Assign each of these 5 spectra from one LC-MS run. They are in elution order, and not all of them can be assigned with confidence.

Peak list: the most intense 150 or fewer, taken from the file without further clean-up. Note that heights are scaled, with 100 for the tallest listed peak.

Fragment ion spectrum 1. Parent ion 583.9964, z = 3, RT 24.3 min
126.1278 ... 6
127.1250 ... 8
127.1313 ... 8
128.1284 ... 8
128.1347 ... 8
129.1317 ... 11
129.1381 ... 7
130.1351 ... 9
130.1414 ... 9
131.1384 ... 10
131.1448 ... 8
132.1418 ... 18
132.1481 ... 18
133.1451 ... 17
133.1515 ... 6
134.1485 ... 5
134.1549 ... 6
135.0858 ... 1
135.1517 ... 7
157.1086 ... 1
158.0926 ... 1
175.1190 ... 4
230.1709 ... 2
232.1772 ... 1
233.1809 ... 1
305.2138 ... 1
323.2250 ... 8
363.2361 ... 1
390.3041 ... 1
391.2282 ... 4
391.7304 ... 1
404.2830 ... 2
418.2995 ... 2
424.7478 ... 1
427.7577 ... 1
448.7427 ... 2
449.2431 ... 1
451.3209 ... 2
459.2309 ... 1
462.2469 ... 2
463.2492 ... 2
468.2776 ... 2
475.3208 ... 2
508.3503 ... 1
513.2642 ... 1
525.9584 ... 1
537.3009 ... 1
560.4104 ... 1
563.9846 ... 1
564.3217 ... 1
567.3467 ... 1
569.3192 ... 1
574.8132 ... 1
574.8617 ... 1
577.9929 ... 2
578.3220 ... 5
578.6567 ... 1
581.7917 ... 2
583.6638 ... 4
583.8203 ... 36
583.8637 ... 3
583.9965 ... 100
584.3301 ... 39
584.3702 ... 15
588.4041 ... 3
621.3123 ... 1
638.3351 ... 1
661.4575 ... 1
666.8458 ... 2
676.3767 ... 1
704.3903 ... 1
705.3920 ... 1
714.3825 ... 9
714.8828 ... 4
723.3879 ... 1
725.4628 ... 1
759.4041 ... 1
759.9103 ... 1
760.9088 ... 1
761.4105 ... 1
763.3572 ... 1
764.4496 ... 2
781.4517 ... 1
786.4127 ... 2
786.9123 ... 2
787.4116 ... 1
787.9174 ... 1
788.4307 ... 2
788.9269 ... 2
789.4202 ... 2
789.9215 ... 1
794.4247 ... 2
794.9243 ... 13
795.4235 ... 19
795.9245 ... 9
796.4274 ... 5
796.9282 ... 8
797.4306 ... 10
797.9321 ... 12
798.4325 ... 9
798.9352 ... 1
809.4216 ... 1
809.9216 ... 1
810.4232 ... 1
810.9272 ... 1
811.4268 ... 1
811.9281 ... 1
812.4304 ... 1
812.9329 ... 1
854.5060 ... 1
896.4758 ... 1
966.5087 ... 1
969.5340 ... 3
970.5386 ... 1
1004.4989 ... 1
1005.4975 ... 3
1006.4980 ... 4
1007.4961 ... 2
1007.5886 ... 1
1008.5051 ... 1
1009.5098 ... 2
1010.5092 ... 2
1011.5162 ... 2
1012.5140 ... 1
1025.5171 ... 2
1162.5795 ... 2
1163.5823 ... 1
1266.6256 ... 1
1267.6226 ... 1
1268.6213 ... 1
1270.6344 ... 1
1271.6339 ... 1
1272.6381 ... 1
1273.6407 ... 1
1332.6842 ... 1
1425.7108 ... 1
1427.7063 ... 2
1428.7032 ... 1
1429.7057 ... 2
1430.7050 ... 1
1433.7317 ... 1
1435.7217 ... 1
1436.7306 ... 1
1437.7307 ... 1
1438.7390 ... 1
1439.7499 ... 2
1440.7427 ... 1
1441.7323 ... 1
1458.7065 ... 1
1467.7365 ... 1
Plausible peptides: unassigned
Measured neutral mass: 1748.967 Da

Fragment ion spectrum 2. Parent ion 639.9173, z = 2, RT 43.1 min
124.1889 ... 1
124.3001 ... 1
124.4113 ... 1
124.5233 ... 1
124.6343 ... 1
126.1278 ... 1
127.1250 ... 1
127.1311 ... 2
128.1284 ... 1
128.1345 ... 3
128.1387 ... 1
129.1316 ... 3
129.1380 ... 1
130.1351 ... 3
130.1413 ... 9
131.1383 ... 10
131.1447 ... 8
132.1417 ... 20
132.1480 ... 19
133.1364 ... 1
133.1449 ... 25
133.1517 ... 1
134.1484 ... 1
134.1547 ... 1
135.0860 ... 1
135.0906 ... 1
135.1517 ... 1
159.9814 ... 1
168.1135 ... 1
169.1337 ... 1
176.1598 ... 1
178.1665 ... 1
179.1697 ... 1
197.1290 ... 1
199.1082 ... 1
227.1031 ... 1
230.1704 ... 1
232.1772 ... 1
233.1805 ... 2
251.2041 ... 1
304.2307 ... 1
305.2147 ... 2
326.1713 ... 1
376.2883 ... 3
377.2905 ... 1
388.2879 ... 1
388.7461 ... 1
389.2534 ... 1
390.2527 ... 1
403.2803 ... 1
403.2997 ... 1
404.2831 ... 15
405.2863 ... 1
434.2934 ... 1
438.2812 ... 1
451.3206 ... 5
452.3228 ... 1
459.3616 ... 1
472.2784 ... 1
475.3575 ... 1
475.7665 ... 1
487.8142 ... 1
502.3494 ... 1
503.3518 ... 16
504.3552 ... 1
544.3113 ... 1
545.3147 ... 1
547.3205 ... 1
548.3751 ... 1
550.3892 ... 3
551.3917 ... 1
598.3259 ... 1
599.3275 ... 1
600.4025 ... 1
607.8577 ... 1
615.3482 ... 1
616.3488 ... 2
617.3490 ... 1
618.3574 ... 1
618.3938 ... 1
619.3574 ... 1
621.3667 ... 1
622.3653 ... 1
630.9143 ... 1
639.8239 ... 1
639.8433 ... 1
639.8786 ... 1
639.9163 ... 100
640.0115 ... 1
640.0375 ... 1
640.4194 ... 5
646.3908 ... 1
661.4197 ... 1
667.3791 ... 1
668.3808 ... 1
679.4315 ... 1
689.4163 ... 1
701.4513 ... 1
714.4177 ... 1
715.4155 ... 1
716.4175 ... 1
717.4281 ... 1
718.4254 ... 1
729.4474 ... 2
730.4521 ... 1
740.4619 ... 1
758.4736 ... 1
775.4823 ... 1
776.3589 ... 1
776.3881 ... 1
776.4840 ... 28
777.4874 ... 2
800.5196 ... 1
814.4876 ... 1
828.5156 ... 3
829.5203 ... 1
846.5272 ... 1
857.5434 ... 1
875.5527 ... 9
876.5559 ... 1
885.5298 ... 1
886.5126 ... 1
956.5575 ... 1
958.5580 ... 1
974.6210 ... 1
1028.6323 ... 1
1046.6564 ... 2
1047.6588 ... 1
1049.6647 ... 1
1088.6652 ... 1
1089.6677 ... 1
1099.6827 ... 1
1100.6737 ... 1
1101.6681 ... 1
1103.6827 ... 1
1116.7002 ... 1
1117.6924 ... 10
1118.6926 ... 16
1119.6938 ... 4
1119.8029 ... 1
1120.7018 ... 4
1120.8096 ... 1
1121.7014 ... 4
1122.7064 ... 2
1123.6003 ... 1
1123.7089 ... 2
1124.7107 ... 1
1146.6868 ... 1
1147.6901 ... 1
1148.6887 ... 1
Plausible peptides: unidentified
Measured neutral mass: 1277.820 Da

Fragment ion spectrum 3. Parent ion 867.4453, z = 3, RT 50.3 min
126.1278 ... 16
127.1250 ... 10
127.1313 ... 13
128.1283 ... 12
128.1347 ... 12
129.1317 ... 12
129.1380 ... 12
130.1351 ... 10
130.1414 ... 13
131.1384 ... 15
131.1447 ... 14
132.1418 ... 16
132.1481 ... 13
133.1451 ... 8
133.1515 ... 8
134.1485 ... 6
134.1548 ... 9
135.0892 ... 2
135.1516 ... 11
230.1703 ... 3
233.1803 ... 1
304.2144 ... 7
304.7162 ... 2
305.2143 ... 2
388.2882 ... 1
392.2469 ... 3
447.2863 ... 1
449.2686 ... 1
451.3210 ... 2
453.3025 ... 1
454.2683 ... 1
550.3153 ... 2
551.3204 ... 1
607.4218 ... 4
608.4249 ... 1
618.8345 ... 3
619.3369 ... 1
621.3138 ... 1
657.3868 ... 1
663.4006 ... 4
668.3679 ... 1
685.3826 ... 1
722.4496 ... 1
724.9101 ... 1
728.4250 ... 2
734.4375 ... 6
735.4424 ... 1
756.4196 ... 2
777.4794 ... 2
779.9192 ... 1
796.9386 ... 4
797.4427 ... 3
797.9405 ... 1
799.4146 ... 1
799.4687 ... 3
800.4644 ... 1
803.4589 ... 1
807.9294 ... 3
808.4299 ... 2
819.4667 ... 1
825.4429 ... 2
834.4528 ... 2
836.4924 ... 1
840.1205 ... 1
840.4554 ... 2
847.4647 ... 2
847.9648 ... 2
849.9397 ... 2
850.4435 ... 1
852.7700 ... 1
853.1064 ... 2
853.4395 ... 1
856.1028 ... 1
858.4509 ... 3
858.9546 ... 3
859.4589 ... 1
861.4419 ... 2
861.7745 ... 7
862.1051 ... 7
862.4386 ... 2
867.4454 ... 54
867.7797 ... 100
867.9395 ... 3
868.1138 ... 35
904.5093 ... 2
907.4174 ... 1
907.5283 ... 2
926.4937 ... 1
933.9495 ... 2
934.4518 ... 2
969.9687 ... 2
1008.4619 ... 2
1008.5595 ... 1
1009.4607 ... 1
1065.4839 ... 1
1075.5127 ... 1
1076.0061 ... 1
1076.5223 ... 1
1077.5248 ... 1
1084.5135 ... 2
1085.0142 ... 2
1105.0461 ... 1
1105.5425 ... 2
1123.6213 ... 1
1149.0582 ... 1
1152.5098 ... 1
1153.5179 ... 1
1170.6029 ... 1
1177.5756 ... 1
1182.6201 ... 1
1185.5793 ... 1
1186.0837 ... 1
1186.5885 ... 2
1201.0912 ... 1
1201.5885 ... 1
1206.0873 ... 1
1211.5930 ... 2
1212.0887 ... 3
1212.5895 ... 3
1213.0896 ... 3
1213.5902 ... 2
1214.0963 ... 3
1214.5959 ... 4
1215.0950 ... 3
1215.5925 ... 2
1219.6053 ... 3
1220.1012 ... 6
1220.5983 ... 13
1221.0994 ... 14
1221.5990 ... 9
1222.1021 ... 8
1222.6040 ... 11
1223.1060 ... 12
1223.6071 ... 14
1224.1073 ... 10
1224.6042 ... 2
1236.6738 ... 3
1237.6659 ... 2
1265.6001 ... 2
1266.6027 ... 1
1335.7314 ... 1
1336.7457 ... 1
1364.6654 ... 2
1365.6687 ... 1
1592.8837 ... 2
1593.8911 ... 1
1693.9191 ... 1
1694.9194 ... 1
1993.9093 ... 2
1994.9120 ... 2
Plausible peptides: none found
Measured neutral mass: 2599.314 Da

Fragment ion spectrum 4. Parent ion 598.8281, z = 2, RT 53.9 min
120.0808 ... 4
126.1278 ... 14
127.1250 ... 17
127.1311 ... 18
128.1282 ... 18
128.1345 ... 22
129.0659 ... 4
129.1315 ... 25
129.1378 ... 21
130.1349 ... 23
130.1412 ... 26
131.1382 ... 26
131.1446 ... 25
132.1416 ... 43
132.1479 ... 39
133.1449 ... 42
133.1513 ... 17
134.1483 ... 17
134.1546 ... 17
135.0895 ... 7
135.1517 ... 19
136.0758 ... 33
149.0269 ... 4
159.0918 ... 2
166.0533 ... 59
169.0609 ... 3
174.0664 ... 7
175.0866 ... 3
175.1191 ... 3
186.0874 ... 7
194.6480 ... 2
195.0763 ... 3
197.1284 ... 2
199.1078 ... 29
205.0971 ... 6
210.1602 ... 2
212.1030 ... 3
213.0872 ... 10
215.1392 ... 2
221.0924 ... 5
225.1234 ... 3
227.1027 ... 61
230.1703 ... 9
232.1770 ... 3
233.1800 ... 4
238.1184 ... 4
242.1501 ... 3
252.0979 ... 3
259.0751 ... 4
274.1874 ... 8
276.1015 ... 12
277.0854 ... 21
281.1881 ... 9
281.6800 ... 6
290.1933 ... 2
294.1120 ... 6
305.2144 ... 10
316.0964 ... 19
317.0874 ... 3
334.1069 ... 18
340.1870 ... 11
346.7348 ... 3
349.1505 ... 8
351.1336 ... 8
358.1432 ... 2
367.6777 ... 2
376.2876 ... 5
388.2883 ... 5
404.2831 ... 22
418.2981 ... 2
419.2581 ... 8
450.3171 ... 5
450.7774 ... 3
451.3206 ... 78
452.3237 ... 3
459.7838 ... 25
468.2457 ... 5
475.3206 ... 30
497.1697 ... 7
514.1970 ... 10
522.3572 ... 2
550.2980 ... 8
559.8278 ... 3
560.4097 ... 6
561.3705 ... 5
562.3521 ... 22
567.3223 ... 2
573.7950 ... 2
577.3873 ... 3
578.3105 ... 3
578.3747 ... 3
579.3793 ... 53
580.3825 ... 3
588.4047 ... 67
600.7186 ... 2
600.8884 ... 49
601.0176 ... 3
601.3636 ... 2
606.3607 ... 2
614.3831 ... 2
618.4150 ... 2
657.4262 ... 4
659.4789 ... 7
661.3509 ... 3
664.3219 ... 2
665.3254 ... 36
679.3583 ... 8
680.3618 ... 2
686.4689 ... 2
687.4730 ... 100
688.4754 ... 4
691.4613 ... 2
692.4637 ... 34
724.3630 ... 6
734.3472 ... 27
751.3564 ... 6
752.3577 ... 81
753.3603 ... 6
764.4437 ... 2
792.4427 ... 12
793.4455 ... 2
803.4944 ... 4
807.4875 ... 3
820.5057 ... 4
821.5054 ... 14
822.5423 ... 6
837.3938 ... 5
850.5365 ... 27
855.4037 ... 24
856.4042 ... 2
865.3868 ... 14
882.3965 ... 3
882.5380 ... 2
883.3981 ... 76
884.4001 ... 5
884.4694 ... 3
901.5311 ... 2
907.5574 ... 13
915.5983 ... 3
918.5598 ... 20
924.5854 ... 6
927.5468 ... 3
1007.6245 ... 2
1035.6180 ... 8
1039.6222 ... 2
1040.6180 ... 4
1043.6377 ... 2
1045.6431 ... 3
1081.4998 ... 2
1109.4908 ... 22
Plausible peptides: none found
Measured neutral mass: 1195.642 Da

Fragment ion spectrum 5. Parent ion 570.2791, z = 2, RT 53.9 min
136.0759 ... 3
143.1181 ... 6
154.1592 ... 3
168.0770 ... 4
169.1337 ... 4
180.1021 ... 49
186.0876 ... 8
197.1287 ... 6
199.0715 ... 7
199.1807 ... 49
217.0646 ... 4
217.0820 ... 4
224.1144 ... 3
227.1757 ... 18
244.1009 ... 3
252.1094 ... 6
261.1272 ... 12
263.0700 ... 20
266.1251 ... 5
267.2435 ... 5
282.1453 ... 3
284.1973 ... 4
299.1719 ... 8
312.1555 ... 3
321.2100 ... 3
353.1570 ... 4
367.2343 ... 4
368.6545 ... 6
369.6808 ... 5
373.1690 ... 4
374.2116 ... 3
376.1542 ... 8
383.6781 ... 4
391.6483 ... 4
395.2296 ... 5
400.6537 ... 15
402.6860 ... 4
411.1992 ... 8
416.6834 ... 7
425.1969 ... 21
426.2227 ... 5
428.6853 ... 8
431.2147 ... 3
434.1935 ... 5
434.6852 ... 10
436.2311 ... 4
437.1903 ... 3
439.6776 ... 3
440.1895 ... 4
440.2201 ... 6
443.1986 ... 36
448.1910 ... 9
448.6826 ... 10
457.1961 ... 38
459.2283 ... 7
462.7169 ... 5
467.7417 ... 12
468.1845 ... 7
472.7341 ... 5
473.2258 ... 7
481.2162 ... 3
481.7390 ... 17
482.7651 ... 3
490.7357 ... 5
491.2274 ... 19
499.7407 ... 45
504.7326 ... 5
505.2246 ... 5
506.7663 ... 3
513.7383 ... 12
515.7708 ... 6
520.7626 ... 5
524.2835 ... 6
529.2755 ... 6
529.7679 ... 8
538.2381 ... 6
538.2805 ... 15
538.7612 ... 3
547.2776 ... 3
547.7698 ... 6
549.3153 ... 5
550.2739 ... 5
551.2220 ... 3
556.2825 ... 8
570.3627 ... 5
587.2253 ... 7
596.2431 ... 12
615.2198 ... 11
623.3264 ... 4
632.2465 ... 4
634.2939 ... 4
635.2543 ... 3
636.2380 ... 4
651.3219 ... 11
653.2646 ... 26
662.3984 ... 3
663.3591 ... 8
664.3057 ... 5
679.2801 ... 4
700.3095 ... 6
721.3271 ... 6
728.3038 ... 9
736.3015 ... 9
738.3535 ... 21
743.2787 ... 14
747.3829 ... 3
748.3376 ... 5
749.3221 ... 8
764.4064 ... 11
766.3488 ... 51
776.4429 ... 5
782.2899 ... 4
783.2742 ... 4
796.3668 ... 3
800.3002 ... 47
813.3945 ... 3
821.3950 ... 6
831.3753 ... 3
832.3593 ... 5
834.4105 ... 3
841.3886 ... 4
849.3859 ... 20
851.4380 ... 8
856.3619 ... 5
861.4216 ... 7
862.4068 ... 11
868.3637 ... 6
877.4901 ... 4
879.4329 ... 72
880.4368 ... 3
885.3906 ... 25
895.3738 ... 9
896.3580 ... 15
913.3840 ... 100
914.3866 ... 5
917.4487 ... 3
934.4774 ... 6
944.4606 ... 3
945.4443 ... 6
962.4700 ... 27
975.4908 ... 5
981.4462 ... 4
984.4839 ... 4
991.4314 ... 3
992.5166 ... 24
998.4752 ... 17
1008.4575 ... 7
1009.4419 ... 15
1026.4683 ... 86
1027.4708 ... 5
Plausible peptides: unassigned
Measured neutral mass: 1138.544 Da

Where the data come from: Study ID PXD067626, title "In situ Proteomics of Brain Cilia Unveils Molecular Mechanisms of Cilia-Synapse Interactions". Sample organism: Mus musculus. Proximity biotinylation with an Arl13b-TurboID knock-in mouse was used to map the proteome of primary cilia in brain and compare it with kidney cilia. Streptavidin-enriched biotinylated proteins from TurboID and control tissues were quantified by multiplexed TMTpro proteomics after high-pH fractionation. The protease here was trypsin. The experiment used HCD for fragmentation.